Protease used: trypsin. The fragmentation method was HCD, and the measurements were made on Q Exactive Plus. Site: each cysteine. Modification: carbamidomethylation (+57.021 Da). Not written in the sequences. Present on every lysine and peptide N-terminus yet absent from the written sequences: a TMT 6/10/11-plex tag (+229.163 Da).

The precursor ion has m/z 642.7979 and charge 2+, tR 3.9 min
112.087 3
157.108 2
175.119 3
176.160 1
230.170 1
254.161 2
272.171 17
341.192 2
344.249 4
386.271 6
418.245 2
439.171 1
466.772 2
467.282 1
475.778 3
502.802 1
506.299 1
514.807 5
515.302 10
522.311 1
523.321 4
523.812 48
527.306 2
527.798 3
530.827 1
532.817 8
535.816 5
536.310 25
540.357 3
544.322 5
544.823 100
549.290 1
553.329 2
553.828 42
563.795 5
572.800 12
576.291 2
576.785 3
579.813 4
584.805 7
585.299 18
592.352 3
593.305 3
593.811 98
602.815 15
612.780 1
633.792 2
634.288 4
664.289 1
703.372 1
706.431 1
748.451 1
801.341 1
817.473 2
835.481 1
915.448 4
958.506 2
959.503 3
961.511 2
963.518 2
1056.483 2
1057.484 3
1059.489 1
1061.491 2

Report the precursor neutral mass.
It is 1283.581 Da, since (m/z − 1.00728) × 2 gives that value.

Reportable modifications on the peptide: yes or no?
Yes, modified as follows: phosphorylation on S3 and phosphorylation on S5.

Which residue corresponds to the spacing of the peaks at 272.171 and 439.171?
The interval measures 167.000 and matches serine (S) with phosphorylation, residue mass 166.998.

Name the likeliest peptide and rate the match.
1) RHS[+79.9663]RS[+79.9663]PR: very strong, 99%

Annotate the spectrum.
112.087: R-17 immonium, 157.108: y1-18, 175.119: y1, 230.170: whole tag, 254.161: y2-18, 272.171: y2, 341.192: y3-98, 386.271: b1, 439.171: y3, 506.299: b2-17, 592.352: b3-98, 593.811: precursor-98(2+), 633.792: precursor-18(2+), 634.288: precursor-17(2+), 664.289: y5-98, 748.451: b4-98, 915.448: b5-98

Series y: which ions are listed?
y1, y2 and y3.

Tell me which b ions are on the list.
b1.

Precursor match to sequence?
The theoretical m/z is 642.7999, which gives an error of -3.1 ppm.

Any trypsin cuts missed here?
The chain stayed uncut after R1 and R4, which makes 2.